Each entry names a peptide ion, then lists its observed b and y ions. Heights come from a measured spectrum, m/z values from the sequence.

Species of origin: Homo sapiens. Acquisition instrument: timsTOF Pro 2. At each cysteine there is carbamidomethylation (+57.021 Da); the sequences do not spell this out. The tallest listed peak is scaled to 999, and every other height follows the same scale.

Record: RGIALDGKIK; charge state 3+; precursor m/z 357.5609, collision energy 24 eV
{260.197, 426} (y2),
{313.685, 529} (b6²⁺),
{327.214, 490} (b3),
{388.292, 197} (y3),
{398.251, 999} (b4),
{445.313, 703} (y4),
{511.335, 213} (b5),
{560.340, 407} (y5),
{626.362, 355} (b6),
{673.424, 249} (y6),
{744.461, 229} (y7)

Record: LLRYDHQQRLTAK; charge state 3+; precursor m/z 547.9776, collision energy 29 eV
{399.716, 395} (b6²⁺),
{422.754, 367} (y7²⁺),
{463.746, 506} (b7²⁺),
{491.283, 452} (y8²⁺),
{527.775, 373} (b8²⁺),
{588.383, 307} (y5),
{605.826, 256} (b9²⁺),
{630.328, 357} (y10²⁺),
{661.367, 576} (b5),
{662.368, 288} (b10²⁺),
{712.891, 215} (b11²⁺),
{716.441, 285} (y6),
{748.410, 999} (b12²⁺),
{798.426, 291} (b6),
{844.500, 225} (y7)

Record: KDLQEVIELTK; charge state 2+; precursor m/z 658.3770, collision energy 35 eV
{244.129, 745} (b2),
{248.160, 999} (y2),
{357.213, 790} (b3),
{490.287, 91} (y4),
{603.371, 91} (y5),
{702.440, 681} (y6),
{713.383, 627} (b6),
{831.482, 790} (y7),
{955.509, 445} (b8),
{959.541, 926} (y8),
{1068.594, 618} (b9),
{1072.625, 427} (y9),
{1169.641, 336} (b10),
{1187.652, 854} (y10)

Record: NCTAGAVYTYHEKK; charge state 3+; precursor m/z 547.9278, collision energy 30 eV
{271.158, 970} (y4²⁺),
{275.208, 552} (y2),
{376.129, 285} (b3),
{404.250, 401} (y3),
{484.745, 616} (y7²⁺),
{534.280, 883} (y8²⁺),
{541.309, 360} (y4),
{569.798, 407} (y9²⁺),
{575.224, 87} (b6),
{598.309, 993} (y10²⁺),
{633.828, 999} (y11²⁺),
{684.351, 604} (y12²⁺),
{704.373, 209} (y5),
{748.335, 511} (b13²⁺),
{764.367, 534} (y13²⁺),
{805.420, 430} (y6),
{968.484, 441} (y7),
{1067.552, 261} (y8),
{1138.589, 465} (y9),
{1195.611, 209} (y10),
{1238.526, 58} (b11),
{1266.648, 633} (y11)